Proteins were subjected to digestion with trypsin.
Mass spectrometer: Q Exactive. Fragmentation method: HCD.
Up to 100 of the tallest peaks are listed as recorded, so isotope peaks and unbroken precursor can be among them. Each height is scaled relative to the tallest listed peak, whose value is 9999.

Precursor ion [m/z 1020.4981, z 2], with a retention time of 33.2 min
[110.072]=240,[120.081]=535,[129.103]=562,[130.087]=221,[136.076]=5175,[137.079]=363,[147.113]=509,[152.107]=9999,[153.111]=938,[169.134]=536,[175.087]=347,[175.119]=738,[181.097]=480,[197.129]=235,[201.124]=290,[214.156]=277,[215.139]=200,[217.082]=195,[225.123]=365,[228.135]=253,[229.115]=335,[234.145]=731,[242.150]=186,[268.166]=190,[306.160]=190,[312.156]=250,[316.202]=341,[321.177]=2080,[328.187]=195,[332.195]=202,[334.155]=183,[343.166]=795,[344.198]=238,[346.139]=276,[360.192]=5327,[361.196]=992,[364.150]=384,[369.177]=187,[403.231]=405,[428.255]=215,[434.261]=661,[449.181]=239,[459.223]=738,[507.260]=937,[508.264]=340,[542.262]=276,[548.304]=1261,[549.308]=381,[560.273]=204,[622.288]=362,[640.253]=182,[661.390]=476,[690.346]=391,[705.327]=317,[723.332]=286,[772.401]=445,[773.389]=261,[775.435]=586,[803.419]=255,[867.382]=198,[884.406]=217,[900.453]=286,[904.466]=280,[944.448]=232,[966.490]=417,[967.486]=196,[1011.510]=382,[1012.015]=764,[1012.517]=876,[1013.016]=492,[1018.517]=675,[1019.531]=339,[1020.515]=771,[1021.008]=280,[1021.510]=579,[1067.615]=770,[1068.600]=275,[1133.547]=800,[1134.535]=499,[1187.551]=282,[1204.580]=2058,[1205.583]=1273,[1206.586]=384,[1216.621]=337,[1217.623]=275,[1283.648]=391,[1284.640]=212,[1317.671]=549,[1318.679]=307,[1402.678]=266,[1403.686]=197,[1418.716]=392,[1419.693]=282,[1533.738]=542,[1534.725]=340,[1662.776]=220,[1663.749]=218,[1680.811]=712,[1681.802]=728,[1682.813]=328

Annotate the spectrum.
147.113 y(1) +K; 234.145 y(2) +S; 321.177 y(3) +S; 434.261 y(4) +I; 548.304 y(5) +N; 661.390 y(6) +L; 775.435 y(7) +N; 904.466 y(8) +E; 1018.517 y(9) +N; 1133.547 y(10) +D; 1204.580 y(11) +A; 1317.671 y(12) +I; 1418.716 y(13) +T; 1533.738 y(14) +D; 1680.811 y(15) +F; 360.192 b(2) +YK(cr); 507.260 b(3) +F; 622.288 b(4) +D; 723.332 b(5) +T; 129.103 y(1)-H2O; 130.087 y(1)-NH3; 1187.551 y(11)-NH3; 343.166 b(2)-NH3; 705.327 b(5)-H2O; 332.195 a(2); 197.129 int(TI-H2O); 201.124 int(IS); 215.139 int(TI); 217.082 int(DT); 228.135 int(NL); 316.202 int(K(cr)F-CO); 344.198 int(K(cr)F); 346.139 int(FDT-H2O); 364.150 int(FDT); 459.223 int(K(cr)FD); 560.273 int(K(cr)FDT); 120.081 imm(F); 136.076 imm(Y); 137.079 imm(Y) isotope; 361.196 b(2) isotope; 508.264 b(3) isotope; 549.308 y(5) isotope; 1205.583 y(11) isotope; 1206.586 y(11) 2nd isotope; 1318.679 y(12) isotope; 1681.802 y(15) isotope; 1682.813 y(15) 2nd isotope

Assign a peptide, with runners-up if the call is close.
- YK(cr)FDTIADNENLNISSK (high)

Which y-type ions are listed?
y1, y2, y3, y4, y5, y6, y7, y8, y9, y10, y11, y12, y13, y14 and y15.